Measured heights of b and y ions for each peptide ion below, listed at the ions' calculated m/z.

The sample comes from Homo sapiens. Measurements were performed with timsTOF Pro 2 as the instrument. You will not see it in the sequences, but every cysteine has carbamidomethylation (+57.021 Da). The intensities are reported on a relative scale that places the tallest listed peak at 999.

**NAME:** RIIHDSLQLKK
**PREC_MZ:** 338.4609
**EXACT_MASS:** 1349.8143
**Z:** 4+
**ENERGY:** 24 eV
idx,m/z,rel_int,Ion
1,260.671,682,b4(2+)
2,270.192,849,b2
3,275.208,526,y2
4,318.185,752,b5(2+)
5,361.701,999,b6(2+)
6,383.277,473,b3
7,520.335,317,b4
8,635.362,596,b5
9,722.394,435,b6
10,835.478,408,b7
END

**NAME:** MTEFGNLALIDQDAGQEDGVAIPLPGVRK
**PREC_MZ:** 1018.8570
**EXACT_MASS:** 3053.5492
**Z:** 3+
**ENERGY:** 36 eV
idx,m/z,rel_int,Ion
1,278.682,182,y5(2+)
2,362.138,583,b3
3,509.206,591,b4
4,553.856,620,y11(2+)
5,566.228,729,b5
6,680.271,999,b6
7,766.493,875,y7
8,793.355,671,b7
9,864.392,685,b8
10,977.476,284,b9
11,983.005,722,y19(2+)
12,1039.547,663,y20(2+)
13,1090.560,474,b10
14,1096.089,766,y21(2+)
15,1106.704,387,y11
16,1131.608,430,y22(2+)
17,1188.150,824,y23(2+)
18,1273.682,387,y25(2+)
19,1347.217,518,y26(2+)
END

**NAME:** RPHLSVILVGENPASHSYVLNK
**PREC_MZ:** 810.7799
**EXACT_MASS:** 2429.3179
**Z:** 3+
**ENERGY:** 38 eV
idx,m/z,rel_int,Ion
1,402.248,999,b7(2+)
2,458.790,474,b8(2+)
3,558.296,365,y10(2+)
4,591.336,226,b5
5,658.378,926,b12(2+)
6,723.404,394,y6
7,803.489,182,b7
8,860.462,394,y7
9,916.573,408,b8
10,964.018,496,y18(2+)
11,979.516,467,b18(2+)
12,1015.641,693,b9
13,1020.560,926,y19(2+)
14,1072.663,583,b10
15,1115.584,547,y10
16,1142.614,620,b21(2+)
17,1201.705,343,b11
18,1229.627,66,y11
END

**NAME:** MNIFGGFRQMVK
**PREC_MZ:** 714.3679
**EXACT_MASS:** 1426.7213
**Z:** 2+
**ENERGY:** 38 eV
idx,m/z,rel_int,Ion
1,246.091,335,b2
2,359.175,578,b3
3,808.450,270,y6
4,865.471,594,y7
5,922.493,999,y8
6,1051.514,281,b9
7,1069.561,648,y9
8,1182.555,383,b10
9,1182.645,65,y10
END

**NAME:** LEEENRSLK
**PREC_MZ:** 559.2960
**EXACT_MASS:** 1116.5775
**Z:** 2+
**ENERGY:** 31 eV
idx,m/z,rel_int,Ion
1,243.134,825,b2
2,347.229,813,y3
3,372.177,285,b3
4,503.330,515,y4
5,617.373,379,y5
6,746.416,682,y6
7,858.395,502,b7
8,875.458,999,y7
9,971.479,428,b8
10,1004.501,534,y8
END

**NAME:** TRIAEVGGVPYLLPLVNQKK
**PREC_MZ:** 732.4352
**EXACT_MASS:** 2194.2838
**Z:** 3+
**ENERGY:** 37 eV
idx,m/z,rel_int,Ion
1,392.719,522,b8(2+)
2,413.761,337,y7(2+)
3,442.253,377,b9(2+)
4,442.277,216,b4
5,470.303,468,y8(2+)
6,490.780,343,b10(2+)
7,517.309,307,y4
8,526.845,301,y9(2+)
9,571.320,234,b5
10,572.311,410,b11(2+)
11,616.378,252,y5
12,628.854,276,b12(2+)
13,656.903,519,y11(2+)
14,670.388,267,b6
15,685.396,322,b13(2+)
16,727.410,632,b7
17,729.462,446,y6
18,734.948,337,y13(2+)
19,784.431,392,b8
20,826.515,753,y7
21,883.500,999,b9
22,939.599,161,y8
23,1052.683,279,y9
24,1143.616,498,b11
25,1256.700,137,b12
26,1312.799,194,y11
27,1369.784,155,b13
END

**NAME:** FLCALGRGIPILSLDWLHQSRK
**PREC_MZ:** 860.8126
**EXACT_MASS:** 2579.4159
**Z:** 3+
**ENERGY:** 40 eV
idx,m/z,rel_int,Ion
1,390.246,921,y3
2,494.773,757,b9(2+)
3,655.363,805,y5
4,656.384,737,b12(2+)
5,691.881,960,y11(2+)
6,768.448,786,y6
7,813.955,611,b15(2+)
8,954.527,466,y7
9,1160.639,495,y20(2+)
10,1217.662,543,b21(2+)
11,1269.670,417,y10
12,1311.761,999,b12
13,1495.838,388,y12
END

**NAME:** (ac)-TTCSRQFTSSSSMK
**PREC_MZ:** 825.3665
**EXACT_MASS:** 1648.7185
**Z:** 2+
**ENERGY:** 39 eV
idx,m/z,rel_int,Ion
1,278.153,296,y2
2,452.217,999,y4
3,539.249,567,y5
4,626.281,627,y6
5,648.277,236,b5
6,727.329,349,y7
7,776.336,325,b6
8,923.404,709,b7
9,1002.456,449,y9
10,1024.452,514,b8
11,1111.484,561,b9
12,1198.516,579,b10
13,1372.580,443,b12
14,1503.620,390,b13
15,1506.667,349,y13
END

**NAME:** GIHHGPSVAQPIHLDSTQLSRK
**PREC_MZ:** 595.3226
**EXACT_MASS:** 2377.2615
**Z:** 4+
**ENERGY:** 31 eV
idx,m/z,rel_int,Ion
1,300.156,355,b6(2+)
2,308.172,402,b3
3,316.198,680,y5(2+)
4,343.672,777,b7(2+)
5,366.722,262,y6(2+)
6,390.246,349,y3
7,393.206,441,b8(2+)
8,428.725,156,b9(2+)
9,445.231,282,b4
10,492.754,504,b10(2+)
11,502.252,289,b5
12,503.330,266,y4
13,524.293,302,y9(2+)
14,541.281,96,b11(2+)
15,592.823,561,y10(2+)
16,599.305,498,b6
17,631.389,647,y5
18,649.365,325,y11(2+)
19,666.352,372,b13(2+)
20,686.337,435,b7
21,697.891,999,y12(2+)
22,732.436,375,y6
23,761.920,183,y13(2+)
24,780.408,372,b15(2+)
25,785.405,408,b8
26,797.439,285,y14(2+)
27,819.468,266,y7
28,823.924,302,b16(2+)
29,846.973,342,y15(2+)
30,856.442,302,b9
31,934.495,448,y8
32,938.477,256,b18(2+)
33,984.501,193,b10
34,1038.535,206,b20(2+)
35,1047.579,402,y9
36,1184.638,179,y10
37,1394.775,110,y12
END